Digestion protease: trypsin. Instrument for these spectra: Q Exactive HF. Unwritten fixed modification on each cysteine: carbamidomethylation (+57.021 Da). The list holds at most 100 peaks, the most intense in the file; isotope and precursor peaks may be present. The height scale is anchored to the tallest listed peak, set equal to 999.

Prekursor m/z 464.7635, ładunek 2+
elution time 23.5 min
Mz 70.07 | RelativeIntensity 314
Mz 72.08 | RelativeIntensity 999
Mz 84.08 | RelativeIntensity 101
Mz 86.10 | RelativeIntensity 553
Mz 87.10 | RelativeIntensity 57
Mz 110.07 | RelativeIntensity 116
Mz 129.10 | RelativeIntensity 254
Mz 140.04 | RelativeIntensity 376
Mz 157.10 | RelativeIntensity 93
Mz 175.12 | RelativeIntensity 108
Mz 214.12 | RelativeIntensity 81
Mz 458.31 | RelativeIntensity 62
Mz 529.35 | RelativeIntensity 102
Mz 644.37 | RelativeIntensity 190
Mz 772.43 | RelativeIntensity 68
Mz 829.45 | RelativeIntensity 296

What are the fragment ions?
175.12 (y1 +R); 458.31 (y4 +IAV); 529.35 (y5 +A); 644.37 (y6 +D); 772.43 (y8 +GA); 829.45 (y9 +G); 157.10 (b2 +VG); 214.12 (b3 +G); 129.10 (a2); 72.08 (immonium V); 86.10 (immonium L/I); 87.10 (immonium L/I iso1)

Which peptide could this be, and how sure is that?
1. VGGADAIAVR (very high)

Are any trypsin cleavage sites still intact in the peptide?
It has none.

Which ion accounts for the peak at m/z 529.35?
Ion y5 is the peak at m/z 529.35: the last 5 residues (AIAVR), charge 1+.